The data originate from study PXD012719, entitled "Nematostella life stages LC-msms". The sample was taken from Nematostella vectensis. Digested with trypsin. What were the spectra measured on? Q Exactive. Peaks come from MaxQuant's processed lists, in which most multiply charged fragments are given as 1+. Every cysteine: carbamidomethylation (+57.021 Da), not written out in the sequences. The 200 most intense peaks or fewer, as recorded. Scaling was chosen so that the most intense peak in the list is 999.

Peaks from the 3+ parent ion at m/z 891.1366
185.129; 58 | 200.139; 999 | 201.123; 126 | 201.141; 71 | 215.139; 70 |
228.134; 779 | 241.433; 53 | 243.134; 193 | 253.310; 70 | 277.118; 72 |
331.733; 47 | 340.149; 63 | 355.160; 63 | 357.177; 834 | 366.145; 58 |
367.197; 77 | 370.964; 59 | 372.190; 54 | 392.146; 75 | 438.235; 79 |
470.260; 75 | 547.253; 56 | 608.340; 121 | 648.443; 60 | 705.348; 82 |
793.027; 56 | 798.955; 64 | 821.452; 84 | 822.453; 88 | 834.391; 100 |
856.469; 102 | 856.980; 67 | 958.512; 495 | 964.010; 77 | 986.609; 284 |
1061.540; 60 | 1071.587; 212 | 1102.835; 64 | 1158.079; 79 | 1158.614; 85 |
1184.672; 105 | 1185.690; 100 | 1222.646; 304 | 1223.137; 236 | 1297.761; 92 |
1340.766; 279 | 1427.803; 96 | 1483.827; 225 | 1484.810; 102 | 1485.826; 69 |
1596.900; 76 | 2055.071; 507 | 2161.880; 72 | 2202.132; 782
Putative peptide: NIELFEDVDLGEILLHNVGLAGYK [secure, 99%]
Modified residues: none
Formula: C122H191N29O38
Monoisotopic mass: 2670.3905 Da
Share of listed intensity explained: 75%
Protein: RNA helicase (NEMVEDRAFT_v1g235676, A7SM49)
Protein's organism: Nematostella vectensis
Explained peaks: 200.139 a2, 357.177 b3, 2202.132 y20, 228.134 b2, 2055.071 y19, 958.512 y9, 1222.646 y22++, 1223.137 y22++ iso1, 1483.827 y14, 1071.587 y10, 243.134 internal IE, 608.340 y6, 1184.672 y11, 856.469 y16++, 1297.761 y12, 822.453 y8 iso1, 821.452 y8, 438.235 y4, 367.197 y3, 1596.900 y15, 470.260 b4, 392.146 internal FED, 277.118 internal FE, 201.141 a2 iso1, 215.139 internal IE-CO, 798.955 y15++, 340.149 b3-NH3, 185.129 internal LA